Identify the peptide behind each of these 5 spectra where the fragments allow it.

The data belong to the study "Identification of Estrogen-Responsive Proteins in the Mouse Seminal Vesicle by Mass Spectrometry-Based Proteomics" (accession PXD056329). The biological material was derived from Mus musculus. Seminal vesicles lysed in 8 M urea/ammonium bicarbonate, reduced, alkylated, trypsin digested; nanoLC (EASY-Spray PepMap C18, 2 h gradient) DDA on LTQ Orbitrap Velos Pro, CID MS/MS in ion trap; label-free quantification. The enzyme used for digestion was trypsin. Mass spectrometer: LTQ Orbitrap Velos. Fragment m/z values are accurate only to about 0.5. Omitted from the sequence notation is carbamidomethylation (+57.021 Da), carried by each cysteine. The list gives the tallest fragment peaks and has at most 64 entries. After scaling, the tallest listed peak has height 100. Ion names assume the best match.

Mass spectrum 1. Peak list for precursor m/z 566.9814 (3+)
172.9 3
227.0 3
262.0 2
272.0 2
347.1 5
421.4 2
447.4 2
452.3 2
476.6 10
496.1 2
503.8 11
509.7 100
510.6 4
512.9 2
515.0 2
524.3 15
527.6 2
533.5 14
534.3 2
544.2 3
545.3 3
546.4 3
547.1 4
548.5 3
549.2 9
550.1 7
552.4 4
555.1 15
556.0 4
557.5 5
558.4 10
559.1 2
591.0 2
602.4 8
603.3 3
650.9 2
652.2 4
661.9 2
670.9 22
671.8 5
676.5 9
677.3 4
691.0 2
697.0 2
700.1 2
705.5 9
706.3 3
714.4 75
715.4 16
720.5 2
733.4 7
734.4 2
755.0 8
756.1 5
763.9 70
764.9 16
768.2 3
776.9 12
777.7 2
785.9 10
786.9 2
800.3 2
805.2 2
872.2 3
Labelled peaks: b3 272.0, y8^2 447.4, y13^3 or y4 476.6, b10-H2O^2 or y14-H2O^3 503.8, y14^3 509.7, y10^2 524.3, y15^3 533.5, y11^2 602.4, y12^2 670.9, y13-H2O^2 705.5, y13^2 714.4, b14^2 733.4, y14^2 763.9, b15^2 776.9
Match: TAVSHRPGAFKAELSK
Probability correct: 99%
Precursor error: +0.6 ppm; Species: Mus musculus

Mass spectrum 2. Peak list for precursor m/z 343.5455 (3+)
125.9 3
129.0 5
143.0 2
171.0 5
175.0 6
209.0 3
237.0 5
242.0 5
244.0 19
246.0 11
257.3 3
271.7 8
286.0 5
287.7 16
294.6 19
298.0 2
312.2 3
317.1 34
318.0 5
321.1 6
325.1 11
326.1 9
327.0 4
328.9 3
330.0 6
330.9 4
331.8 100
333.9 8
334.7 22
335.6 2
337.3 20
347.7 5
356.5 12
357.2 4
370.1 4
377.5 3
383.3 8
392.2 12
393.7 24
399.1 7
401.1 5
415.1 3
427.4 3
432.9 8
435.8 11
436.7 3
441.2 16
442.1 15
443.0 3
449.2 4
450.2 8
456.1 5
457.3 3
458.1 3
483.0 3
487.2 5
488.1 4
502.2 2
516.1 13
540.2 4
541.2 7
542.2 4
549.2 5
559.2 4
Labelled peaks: y5^2 244.0, b2 257.3, y3 317.1, b6^2 356.5, b8-H2O^2 432.9, y5 487.2
Match: KQREAVLGK
Probability correct: 50%
Other candidates: REVKDLLR (20%); another sequence or form (30%)

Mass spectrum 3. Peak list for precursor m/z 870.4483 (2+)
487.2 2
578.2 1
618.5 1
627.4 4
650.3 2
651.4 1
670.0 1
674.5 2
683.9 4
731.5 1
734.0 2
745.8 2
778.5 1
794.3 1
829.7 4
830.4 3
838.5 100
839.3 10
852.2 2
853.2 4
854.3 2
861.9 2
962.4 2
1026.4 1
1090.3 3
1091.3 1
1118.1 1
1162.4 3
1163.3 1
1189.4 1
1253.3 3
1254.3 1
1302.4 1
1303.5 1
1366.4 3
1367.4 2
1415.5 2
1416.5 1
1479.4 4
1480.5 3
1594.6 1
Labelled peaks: y5 650.3, b11^2 683.9, b9 1090.3, b9 13C 1091.3, y9 1162.4, y9 13C 1163.3, b10 1253.3, b10 13C 1254.3, b11 1366.4, b11 13C 1367.4, b12 1479.4, b12 13C 1480.5
Match: M(ox)MALDREVQYLLNK
Probability correct: 55%
Other candidates: MM(ox)ALDREVQYLLNK (40%)
Species: Mus musculus

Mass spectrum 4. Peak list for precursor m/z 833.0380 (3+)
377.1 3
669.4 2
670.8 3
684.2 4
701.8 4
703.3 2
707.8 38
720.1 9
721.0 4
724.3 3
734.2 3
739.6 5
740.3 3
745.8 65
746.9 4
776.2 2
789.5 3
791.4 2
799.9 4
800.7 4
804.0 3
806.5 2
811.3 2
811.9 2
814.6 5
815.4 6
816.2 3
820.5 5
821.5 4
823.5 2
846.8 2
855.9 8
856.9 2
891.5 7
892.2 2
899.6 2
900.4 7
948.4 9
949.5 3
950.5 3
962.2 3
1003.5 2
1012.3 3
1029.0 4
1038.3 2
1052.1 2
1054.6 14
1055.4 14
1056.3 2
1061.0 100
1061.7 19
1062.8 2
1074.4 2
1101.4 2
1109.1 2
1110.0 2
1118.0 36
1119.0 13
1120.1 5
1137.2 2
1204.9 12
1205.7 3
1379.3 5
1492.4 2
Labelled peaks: b3 377.1, y17^3 707.8, y18^3 745.8, y12^2 791.4, y13^2 855.9, y14^2 891.5, y15^2 948.4, y17^2 1061.0, y18^2 1118.0, y9 1204.9, y9 13C 1205.7
Match: VYNPQNAEDDM(ox)IEMEEERLR
Probability correct: 80%
Other candidates: VYNPQNAEDDMIEM(ox)EEERLR (15%)
Species: Mus musculus

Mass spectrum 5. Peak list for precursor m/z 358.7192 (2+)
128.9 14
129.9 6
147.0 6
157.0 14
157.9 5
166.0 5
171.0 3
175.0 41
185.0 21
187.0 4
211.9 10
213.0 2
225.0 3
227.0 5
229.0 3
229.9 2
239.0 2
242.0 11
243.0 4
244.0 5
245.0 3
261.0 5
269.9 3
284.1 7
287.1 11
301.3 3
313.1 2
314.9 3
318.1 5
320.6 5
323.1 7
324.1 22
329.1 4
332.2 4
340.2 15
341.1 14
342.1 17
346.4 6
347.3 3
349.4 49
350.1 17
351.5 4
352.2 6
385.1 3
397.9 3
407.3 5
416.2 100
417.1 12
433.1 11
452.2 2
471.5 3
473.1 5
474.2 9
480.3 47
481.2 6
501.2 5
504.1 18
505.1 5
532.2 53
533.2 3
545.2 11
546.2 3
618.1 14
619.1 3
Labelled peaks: nothing assigned
Match: not identified